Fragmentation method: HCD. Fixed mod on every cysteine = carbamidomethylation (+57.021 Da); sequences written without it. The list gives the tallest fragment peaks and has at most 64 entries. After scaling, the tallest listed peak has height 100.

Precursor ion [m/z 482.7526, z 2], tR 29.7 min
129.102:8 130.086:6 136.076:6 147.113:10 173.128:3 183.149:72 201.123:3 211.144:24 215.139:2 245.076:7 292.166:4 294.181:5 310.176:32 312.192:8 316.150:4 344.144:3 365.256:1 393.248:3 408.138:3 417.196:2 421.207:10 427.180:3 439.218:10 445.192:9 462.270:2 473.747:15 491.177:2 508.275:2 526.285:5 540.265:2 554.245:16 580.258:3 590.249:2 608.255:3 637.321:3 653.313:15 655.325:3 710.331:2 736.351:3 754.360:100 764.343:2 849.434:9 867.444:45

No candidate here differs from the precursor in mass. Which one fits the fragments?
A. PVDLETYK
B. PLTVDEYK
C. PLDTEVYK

(B)

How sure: 0.99
Fragment ions: y6 (754.360), a2 (183.149), y7 (867.444), y2 (310.176), b2 (211.144), y4 (554.245), precursor-H2O 2+ (473.747), y5 (653.313), y3 (439.218), y3-H2O (421.207), y1 (147.113), int. TVDE (445.192), y7-H2O (849.434), y1-H2O (129.102), b3 (312.192), int. DE (245.076), y1-NH3 (130.086), imm. Y (136.076), b3-H2O (294.181), b5 (526.285), y2-H2O (292.166), int. TVD (316.150), b6-H2O (637.321), b6 (655.325), int. TV (201.123), int. TV-CO (173.128), int. DEY (408.138), b4-H2O (393.248), y6-H2O (736.351), int. VDE (344.144), b5-H2O (508.275), int. LT (215.139)